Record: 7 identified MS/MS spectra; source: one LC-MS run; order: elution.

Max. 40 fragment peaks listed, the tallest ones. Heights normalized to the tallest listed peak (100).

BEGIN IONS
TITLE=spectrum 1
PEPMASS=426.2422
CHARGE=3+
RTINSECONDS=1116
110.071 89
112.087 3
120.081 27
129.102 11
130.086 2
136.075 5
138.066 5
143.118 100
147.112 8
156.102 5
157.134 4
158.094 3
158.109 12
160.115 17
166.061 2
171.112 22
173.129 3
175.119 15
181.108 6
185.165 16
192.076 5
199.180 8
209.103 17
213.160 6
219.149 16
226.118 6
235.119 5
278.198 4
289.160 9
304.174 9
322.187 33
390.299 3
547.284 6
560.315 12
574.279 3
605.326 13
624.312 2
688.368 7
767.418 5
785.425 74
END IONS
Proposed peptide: AVLAHPQGTIGGR, probability 0.99
Theoretical neutral mass: 1275.7048 Da
Error: +0.0 ppm
Matched intensity: 71%
From protein: phosphoenolpyruvate carboxylase (PCOR1329_LOCUS59042, A0ABN9VP32)
Explained peaks: 175.119 [y1], 289.160 [y3], 560.315 [y6], 688.368 [y7], 785.425 [y8], 171.112 [b2], 158.094 [y1-NH3], 767.418 [y8-H2O], 143.118 [a2], 181.108 [internal AH-CO], 185.165 [internal VL-CO], 209.103 [internal AH], 213.160 [internal VL], 226.118 [internal PQ], 235.119 [internal HP], 322.187 [internal LAH], 110.071 [immonium H], 112.087 [immonium R-NH3]

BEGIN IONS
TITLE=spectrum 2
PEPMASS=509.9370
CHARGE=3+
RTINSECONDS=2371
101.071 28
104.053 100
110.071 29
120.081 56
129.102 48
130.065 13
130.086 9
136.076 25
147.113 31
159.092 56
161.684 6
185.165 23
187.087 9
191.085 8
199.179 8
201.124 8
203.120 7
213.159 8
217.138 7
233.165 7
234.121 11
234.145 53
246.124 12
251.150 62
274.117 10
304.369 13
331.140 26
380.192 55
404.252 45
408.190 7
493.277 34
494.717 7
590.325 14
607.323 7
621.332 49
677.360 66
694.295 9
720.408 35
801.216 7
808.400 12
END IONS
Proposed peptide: LHELQVMSWGISK, probability 0.99
Theoretical neutral mass: 1526.7915 Da
Error: -1.5 ppm
Matched intensity: 77%
From protein: Plastid lipid-associated protein/fibrillin conserved domain-containing protein (PCOR1329_LOCUS22827, A0ABN9RQW1)
Explained peaks: 147.113 [y1], 234.145 [y2], 404.252 [y4], 590.325 [y5], 677.360 [y6], 808.400 [y7], 251.150 [b2], 380.192 [b3], 493.277 [b4], 621.332 [b5], 720.408 [b6], 129.102 [y1-H2O], 130.086 [y1-NH3], 201.124 [internal IS], 246.124 [internal SW-CO], 274.117 [internal SW], 331.140 [internal SWG], 101.071 [immonium Q], 104.053 [immonium M], 110.071 [immonium H], 159.092 [immonium W]

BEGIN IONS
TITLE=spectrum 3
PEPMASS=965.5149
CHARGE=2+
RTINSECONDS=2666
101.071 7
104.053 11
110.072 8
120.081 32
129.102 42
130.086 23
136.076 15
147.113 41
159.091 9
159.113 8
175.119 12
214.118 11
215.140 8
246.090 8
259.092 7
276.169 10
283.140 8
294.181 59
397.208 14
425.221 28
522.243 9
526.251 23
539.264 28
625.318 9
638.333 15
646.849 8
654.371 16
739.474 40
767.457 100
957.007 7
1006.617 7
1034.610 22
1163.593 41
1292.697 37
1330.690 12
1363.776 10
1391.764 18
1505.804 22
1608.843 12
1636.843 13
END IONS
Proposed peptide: RLGVNNIPGIEEVNMFK, probability 0.99
Theoretical neutral mass: 1929.0142 Da
Error: +0.5 ppm
Matched intensity: 79%
From protein: Nascent polypeptide-associated complex subunit beta (PCOR1329_LOCUS74879, A0ABN9XA52)
Explained peaks: 147.113 [y1], 294.181 [y2], 425.221 [y3], 539.264 [y4], 638.333 [y5], 654.371 [b6], 767.457 [b7], 1034.610 [b10], 1292.697 [b12], 646.849 [b12^2], 1391.764 [b13], 1505.804 [b14], 1636.843 [b15], 129.102 [y1-H2O], 130.086 [y1-NH3], 276.169 [y2-H2O], 522.243 [y4-NH3], 1006.617 [a10], 1363.776 [a13], 1608.843 [a15], 957.007 [p-NH3^2], 214.118 [internal VN], 246.090 [internal NM], 259.092 [internal EE], 397.208 [internal PGIE], 526.251 [internal PGIEE], 625.318 [internal PGIEEV], 104.053 [immonium M], 120.081 [immonium F]

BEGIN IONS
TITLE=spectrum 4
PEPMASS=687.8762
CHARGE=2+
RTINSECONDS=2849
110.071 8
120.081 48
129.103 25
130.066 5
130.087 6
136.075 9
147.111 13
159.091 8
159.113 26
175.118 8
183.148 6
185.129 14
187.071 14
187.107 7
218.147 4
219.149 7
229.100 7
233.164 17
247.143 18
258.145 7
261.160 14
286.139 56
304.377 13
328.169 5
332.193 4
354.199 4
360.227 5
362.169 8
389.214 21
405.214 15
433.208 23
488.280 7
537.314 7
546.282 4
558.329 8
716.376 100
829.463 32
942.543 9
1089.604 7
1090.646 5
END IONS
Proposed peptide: ADVFIIPMVGNAK, probability 0.99
Theoretical neutral mass: 1373.7377 Da
Error: +0.1 ppm
Matched intensity: 78%
From protein: HpcH/HpaI aldolase/citrate lyase domain-containing protein (PCOR1329_LOCUS28404, A0ABN9SBY0)
Explained peaks: 147.111 [y1], 218.147 [y2], 332.193 [y3], 389.214 [y4], 488.280 [y5], 716.376 [y7], 829.463 [y8], 942.543 [y9], 1089.604 [y10], 187.071 [b2], 286.139 [b3], 433.208 [b4], 129.103 [y1-H2O], 130.087 [y1-NH3], 258.145 [a3], 405.214 [a4], 219.149 [internal VF-CO], 229.100 [internal PM], 233.164 [internal FI-CO], 247.143 [internal VF], 261.160 [internal FI], 328.169 [internal PMV], 360.227 [internal VFI], 362.169 [internal DVF], 120.081 [immonium F]

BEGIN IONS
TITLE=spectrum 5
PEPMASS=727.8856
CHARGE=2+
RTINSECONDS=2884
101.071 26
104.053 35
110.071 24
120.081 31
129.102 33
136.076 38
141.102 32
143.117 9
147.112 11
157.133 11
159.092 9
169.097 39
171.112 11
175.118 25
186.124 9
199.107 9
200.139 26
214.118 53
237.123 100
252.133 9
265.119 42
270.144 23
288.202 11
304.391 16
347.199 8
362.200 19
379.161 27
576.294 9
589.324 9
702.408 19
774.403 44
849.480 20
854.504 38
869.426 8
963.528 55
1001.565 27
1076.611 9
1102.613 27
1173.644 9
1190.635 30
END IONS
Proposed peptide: TYNINFIELATR, probability 0.99
Theoretical neutral mass: 1453.7565 Da
Error: +0.1 ppm
Matched intensity: 43%
From protein: carbamoyl-phosphate synthase (ammonia) (PCOR1329_LOCUS538, A0ABN9PF76)
Explained peaks: 175.118 [y1], 347.199 [y3], 589.324 [y5], 702.408 [y6], 849.480 [y7], 963.528 [y8], 1076.611 [y9], 1190.635 [y10], 265.119 [b2], 379.161 [b3], 1173.644 [y10-NH3], 237.123 [a2], 120.081 [immonium F], 136.076 [immonium Y]

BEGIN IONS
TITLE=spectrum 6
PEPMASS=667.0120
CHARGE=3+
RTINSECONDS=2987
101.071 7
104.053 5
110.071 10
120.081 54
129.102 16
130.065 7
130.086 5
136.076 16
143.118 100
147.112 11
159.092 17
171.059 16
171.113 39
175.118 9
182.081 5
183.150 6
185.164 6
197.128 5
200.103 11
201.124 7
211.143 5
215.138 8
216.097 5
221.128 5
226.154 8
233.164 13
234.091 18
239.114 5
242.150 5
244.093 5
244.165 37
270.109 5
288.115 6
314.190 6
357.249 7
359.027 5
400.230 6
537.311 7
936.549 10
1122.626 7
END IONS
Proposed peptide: GIADTFGSQWTVEHLLPK, probability 0.90
Theoretical neutral mass: 1998.0211 Da
Error: -3.5 ppm
Matched intensity: 68%
From protein: Phosphatase PP2A regulatory subunit A/Splicing factor 3B subunit 1-like HEAT repeat domain-containing protein (PCOR1329_LOCUS76331, A0ABN9XKF4)
Explained peaks: 147.112 [y1], 244.165 [y2], 357.249 [y3], 936.549 [y8], 1122.626 [y9], 171.113 [b2], 242.150 [b3], 129.102 [y1-H2O], 130.086 [y1-NH3], 226.154 [y2-H2O], 143.118 [a2], 183.150 [internal LP-CO], 201.124 [internal TV], 211.143 [internal LP], 216.097 [internal SQ], 101.071 [immonium Q], 110.071 [immonium H], 120.081 [immonium F], 159.092 [immonium W]

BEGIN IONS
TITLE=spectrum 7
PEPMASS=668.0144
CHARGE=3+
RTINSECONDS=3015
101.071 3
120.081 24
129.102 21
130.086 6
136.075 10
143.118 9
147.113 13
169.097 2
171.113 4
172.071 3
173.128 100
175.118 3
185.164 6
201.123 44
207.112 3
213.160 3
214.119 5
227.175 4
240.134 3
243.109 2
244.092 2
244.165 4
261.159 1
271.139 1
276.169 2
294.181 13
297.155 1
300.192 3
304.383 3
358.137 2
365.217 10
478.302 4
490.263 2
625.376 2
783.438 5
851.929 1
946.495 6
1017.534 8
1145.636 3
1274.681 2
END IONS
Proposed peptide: SLVNGADAEKAYSAFLAFK, probability 0.99
Theoretical neutral mass: 2001.0207 Da
Error: +0.3 ppm
Matched intensity: 88%
From protein: Peridinin-chlorophyll a-binding protein (PCP, A0A2U8YM09)
Explained peaks: 147.113 [y1], 294.181 [y2], 365.217 [y3], 478.302 [y4], 625.376 [y5], 783.438 [y7], 946.495 [y8], 1017.534 [y9], 1145.636 [y10], 1274.681 [y11], 851.929 [y16^2], 201.123 [b2], 300.192 [b3], 129.102 [y1-H2O], 130.086 [y1-NH3], 276.169 [y2-H2O], 173.128 [a2], 172.071 [internal NG], 185.164 [internal LV-CO], 213.160 [internal LV], 214.119 [internal VN], 243.109 [internal NGA], 244.092 [internal GAD], 261.159 [internal FL], 271.139 [internal VNG], 358.137 [internal NGAD], 120.081 [immonium F], 136.075 [immonium Y]

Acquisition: Sample from Prorocentrum donghaiense. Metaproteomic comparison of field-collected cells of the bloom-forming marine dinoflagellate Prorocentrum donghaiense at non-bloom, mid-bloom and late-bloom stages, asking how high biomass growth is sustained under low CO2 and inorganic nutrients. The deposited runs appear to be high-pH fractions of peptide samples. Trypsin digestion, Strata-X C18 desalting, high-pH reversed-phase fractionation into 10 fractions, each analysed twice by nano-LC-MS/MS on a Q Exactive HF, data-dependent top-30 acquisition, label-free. The sample: material: cells (field phytoplankton); setting: coastal sea, dinoflagellate bloom area; extract: tryptic peptides, high-pH reversed-phase fraction. Cleaved with trypsin. MS/MS on Q Exactive HF, fragmentation by HCD.